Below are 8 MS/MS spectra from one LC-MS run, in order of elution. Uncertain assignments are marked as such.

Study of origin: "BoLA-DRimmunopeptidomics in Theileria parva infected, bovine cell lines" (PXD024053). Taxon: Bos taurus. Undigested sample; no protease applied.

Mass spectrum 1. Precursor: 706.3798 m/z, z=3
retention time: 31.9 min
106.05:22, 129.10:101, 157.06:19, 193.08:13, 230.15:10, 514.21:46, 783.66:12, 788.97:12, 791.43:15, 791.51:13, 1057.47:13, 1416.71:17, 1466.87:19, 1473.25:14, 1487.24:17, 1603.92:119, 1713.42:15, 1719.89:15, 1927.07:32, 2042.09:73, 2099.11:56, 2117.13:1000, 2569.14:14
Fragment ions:
514.21  y5
1057.47  y9
1719.89  y15
1466.87  b12
1603.92  b13
1927.07  b16
2042.09  b17
2117.13  p
Best match: IQRPPKIQVYSRHPPEDG
Match confidence: probable
Monoisotopic mass: 2116.1178 Da; Error: -0.1 ppm

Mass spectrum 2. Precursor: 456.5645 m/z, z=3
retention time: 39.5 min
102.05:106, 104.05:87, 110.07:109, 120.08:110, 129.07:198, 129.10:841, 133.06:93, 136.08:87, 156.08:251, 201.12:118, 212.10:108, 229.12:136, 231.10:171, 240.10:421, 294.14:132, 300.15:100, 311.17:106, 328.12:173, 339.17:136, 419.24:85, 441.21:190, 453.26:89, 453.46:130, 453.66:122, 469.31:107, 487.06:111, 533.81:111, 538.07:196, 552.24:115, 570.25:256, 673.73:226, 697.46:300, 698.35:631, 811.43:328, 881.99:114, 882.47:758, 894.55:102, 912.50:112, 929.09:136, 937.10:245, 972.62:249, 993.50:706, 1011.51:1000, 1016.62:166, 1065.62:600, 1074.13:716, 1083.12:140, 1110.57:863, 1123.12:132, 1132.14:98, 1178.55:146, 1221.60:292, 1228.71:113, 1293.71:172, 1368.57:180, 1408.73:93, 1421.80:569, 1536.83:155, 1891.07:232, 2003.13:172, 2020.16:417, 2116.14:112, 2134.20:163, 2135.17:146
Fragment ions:
156.08  y1
328.12  y3
441.21  y4
570.25  y5
698.35  y6
811.43  y7
1011.51  y9
1110.57  y10
212.10  y4-H2O++
552.24  y5-H2O
993.50  y9-H2O
1221.60  y11-NH3
240.10  b2-H2O
339.17  b3-H2O
102.05  a1
201.12  VE-CO internal
229.12  VE internal
300.15  VEA internal
110.07  imm H
Best match: EQVEAIKELGDH
Match confidence: secure
Monoisotopic mass: 1366.6729 Da; Error: -0.9 ppm

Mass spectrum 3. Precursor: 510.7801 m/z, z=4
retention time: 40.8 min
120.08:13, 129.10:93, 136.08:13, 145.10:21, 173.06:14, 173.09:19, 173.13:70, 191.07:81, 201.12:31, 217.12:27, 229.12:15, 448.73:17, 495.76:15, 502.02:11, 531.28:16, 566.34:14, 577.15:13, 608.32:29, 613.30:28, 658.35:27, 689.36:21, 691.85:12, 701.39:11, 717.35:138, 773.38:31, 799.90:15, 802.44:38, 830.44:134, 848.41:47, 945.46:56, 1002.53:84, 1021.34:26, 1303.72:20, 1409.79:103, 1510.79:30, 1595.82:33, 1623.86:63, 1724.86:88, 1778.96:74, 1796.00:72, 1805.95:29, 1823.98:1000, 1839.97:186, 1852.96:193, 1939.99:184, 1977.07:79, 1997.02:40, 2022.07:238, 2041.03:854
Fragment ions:
217.12  y2
799.90  y14++
1839.97  y16
201.12  b2
1409.79  b12
1823.98  b16
613.30  y6-H2O
1805.95  b16-H2O
173.13  a2
1796.00  a16
120.08  imm F
Best match: SILKVHAREIFDSRGNPT
Match confidence: uncertain

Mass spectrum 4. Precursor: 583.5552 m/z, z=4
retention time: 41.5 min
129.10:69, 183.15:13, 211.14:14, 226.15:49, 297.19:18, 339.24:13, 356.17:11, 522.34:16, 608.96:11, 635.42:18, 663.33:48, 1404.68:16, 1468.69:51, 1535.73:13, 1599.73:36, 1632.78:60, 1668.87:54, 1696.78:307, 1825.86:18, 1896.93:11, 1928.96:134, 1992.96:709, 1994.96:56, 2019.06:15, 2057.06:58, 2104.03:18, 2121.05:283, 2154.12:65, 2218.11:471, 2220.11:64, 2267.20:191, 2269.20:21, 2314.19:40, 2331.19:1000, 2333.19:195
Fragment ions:
663.33  y5
1468.69  y12
1599.73  y13
1696.78  y14
608.96  y15+++
1992.96  y17
2121.05  y18
2218.11  y19
211.14  b2
339.24  b3
635.42  b6
1668.87  b15
1404.68  y12-CH4SO
1535.73  y13-CH4SO
1632.78  y14-CH4SO
1928.96  y17-CH4SO
2057.06  y18-CH4SO
2104.03  y18-NH3
2154.12  y19-CH4SO
183.15  a2
2331.19  p
226.15  PK internal
297.19  KPA internal
522.34  PKPAK internal
Best match: LPKPAKPMSQMRMATPM(+15.99)LMR
Match confidence: uncertain
Not ruled out: LPKPAKPMSQMRMATPMLM(+15.99)R - outside chance

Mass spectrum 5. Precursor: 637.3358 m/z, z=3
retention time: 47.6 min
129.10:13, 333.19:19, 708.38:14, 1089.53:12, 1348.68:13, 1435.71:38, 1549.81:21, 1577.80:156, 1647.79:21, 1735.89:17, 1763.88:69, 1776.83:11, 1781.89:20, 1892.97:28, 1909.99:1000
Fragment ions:
333.19  y2
1089.53  y8
708.38  b5
1577.80  b12
1763.88  b13
129.10  y1-H2O
1549.81  a12
1735.89  a13
1909.99  p
Best match: IRQFYINVEREEWK
Match confidence: probable
Monoisotopic mass: 1908.9846 Da; Error: +0.5 ppm

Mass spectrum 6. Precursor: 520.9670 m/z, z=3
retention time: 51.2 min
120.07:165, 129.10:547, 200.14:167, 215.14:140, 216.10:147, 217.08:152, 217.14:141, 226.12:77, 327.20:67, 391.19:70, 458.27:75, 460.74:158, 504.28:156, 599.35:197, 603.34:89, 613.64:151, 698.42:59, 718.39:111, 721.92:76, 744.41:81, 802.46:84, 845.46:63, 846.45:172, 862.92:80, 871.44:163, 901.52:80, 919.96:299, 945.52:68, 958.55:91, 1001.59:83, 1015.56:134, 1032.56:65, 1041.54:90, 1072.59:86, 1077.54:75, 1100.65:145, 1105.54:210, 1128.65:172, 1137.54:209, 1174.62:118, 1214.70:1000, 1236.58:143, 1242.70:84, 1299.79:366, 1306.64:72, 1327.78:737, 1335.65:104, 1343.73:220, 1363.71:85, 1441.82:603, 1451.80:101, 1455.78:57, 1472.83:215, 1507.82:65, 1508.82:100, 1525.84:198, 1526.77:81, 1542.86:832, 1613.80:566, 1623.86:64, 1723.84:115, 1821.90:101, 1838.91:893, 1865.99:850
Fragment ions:
120.07  y1
200.14  b2
599.35  b6
698.42  b7
1001.59  b9
1100.65  b10
1214.70  b11
1327.78  b12
1441.82  b13
216.10  y2-H2O
217.08  y2-NH3
845.46  y7-H2O
846.45  y7-NH3
945.52  y8-NH3
1072.59  y9-H2O
1174.62  y10-NH3
1472.83  y13-NH3
1299.79  a12
327.20  VNL internal
Best match: AKGITQVFRVNLNT
Match confidence: secure
Monoisotopic mass: 1559.8784 Da; Error: +0.5 ppm

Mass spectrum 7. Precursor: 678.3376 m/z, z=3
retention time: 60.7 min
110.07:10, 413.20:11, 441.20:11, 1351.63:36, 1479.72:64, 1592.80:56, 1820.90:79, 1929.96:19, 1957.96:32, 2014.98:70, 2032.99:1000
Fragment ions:
1351.63  y11
1479.72  y12
1592.80  y13
441.20  b4
1820.90  b15
1957.96  b16
413.20  a4
1929.96  a16
2032.99  p
110.07  imm H
Best match: (-17.03)-QESIIKYELLYREGDHG
Match confidence: probable
Monoisotopic mass: 2031.9902 Da; Error: +0.4 ppm

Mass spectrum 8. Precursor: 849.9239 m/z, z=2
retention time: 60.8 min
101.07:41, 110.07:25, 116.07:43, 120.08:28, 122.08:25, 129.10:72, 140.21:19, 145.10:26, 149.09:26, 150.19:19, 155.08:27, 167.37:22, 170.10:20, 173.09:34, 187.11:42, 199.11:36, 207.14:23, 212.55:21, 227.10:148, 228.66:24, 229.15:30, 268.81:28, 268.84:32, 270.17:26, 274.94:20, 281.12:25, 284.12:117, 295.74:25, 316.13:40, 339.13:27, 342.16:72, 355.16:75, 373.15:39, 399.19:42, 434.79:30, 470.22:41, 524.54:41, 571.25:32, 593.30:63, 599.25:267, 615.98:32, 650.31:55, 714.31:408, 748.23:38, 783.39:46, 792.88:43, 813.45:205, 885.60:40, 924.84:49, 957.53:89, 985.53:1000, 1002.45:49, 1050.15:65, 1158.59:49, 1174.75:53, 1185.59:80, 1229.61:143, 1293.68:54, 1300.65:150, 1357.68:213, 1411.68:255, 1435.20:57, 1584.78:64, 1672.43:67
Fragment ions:
116.07  y1
342.16  y3
399.19  y4
470.22  y5
714.31  y7
1185.59  y11
593.30  y11++
173.09  b2
985.53  b9
1229.61  b11
1300.65  b12
1357.68  b13
227.10  y2-H2O
599.25  y6-H2O
650.31  y7-CH4SO
1411.68  y13-H2O
155.08  b2-H2O
783.39  b7-H2O
1293.68  b13-CH4SO
145.10  a2
957.53  a9
199.11  TP internal
284.12  GPE internal
316.13  PM(+15.99)A internal
355.16  AGPE internal
373.15  PM(+15.99)AG internal
Best match: ATPMLMRALPM(+15.99)AGPEP
Match confidence: probable
Monoisotopic mass: 1697.8303 Da; Error: +1.7 ppm